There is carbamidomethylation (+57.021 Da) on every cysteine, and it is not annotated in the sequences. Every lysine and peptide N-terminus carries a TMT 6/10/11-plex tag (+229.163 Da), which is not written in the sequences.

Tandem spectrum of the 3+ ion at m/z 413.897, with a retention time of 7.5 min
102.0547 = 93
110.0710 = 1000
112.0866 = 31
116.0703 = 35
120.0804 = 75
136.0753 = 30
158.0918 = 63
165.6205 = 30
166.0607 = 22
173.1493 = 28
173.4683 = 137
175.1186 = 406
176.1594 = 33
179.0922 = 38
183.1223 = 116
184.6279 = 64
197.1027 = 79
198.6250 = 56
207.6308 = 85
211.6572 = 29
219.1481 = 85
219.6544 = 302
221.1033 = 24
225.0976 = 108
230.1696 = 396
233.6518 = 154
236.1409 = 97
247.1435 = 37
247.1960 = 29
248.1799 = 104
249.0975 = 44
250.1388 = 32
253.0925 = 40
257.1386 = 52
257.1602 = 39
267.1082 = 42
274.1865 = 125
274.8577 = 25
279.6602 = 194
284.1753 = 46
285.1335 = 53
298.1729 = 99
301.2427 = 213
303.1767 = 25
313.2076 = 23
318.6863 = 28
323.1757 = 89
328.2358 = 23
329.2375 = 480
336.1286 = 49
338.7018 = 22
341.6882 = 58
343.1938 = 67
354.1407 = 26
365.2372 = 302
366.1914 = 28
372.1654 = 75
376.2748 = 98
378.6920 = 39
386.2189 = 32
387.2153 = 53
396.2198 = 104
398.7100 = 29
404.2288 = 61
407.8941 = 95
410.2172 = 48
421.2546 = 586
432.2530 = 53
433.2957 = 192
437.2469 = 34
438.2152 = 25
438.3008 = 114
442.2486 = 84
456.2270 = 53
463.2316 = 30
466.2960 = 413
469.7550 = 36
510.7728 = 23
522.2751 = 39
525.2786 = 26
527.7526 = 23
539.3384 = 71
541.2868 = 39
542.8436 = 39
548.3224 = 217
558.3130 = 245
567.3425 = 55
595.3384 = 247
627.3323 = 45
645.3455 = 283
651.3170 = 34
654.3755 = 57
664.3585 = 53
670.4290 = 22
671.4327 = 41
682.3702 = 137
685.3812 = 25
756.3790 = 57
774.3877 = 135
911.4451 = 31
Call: VHESHFVR - very strong
PTMs: only the fixed ones
Molecular formula: C53[13C]4H87N16[15N]O14
Monoisotopic mass: 1238.6723 Da
Bonds covered: 7 of 7
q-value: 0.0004
Taxon: Chaetomium thermophilum
Observed mass: 1238.669 Da
Residues whose order the peaks leave open: none
Identified fragments: 175.1186 [y1]; 274.1865 [y2]; 421.2546 [y3]; 558.3130 [y4]; 279.6602 [y4^2]; 645.3455 [y5]; 323.1757 [y5^2]; 774.3877 [y6]; 911.4451 [y7]; 456.2270 [y7^2]; 329.2375 [b1]; 466.2960 [b2]; 233.6518 [b2^2]; 595.3384 [b3]; 298.1729 [b3^2]; 682.3702 [b4]; 341.6882 [b4^2]; 410.2172 [b5^2]; 158.0918 [y1-NH3]; 257.1602 [y2-NH3]; 404.2288 [y3-NH3]; 541.2868 [y4-NH3]; 627.3323 [y5-H2O]; 756.3790 [y6-H2O]; 378.6920 [y6-H2O^2]; 664.3585 [b4-H2O]; 301.2427 [a1]; 438.3008 [a2]; 567.3425 [a3]; 654.3755 [a4]; 407.8941 [precursor-H2O^3]; 197.1027 [internal SH-CO]; 219.1481 [internal FV-CO]; 225.0976 [internal SH]; 247.1435 [internal FV]; 249.0975 [internal HE-H2O]; 257.1386 [internal HF-CO]; 267.1082 [internal HE]; 285.1335 [internal HF]; 336.1286 [internal HES-H2O]; 354.1407 [internal HES]; 372.1654 [internal SHF]; 102.0547 [imm(E)]; 110.0710 [imm(H)]; 112.0866 [imm(R-NH3)]; 120.0804 [imm(F)]; 230.1696 [whole tag]

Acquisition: Sampled organism(s): Thermochaetoides thermophila. The sample: strain: CGMCC 3.17990; material: mycelium; medium: CCM medium; time: 3 days growth; temperature: 30, 50 and 55 °C mixed in one TMT set; fraction: 2. The peptides result from digestion with trypsin. The instrument in this experiment was Q Exactive Plus; ions were fragmented by HCD.